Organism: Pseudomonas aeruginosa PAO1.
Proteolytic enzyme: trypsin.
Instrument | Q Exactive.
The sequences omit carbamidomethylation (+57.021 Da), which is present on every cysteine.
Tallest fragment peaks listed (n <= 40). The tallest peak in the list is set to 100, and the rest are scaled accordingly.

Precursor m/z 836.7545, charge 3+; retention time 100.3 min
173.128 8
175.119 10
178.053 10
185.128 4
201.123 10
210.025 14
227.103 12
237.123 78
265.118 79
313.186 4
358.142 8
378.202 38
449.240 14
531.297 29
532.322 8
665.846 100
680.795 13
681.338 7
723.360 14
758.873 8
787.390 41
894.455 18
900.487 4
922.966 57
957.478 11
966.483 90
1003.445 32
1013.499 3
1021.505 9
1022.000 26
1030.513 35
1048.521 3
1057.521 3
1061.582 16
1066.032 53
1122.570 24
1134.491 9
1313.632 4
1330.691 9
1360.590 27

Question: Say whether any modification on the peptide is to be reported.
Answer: No.

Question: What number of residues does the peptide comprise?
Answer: Number of residues: 25.

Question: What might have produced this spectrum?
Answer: TYLAQSGLTGADGPDASSAGRPLFR (firm, 99%)

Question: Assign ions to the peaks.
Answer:
175.12 → y1
532.32 → y4
1061.58 → y10
531.30 → y10²⁺
1330.69 → y13
665.85 → y13²⁺
723.36 → y14²⁺
758.87 → y15²⁺
787.39 → y16²⁺
894.46 → y18²⁺
922.97 → y19²⁺
966.48 → y20²⁺
1030.51 → y21²⁺
1066.03 → y22²⁺
1122.57 → y23²⁺
265.12 → b2
378.20 → b3
449.24 → b4
957.48 → y20-H2O²⁺
1021.51 → y21-H2O²⁺
1022.00 → y21-NH3²⁺
1057.52 → y22-NH3²⁺
237.12 → a2
185.13 → internal LA
313.19 → internal LAQ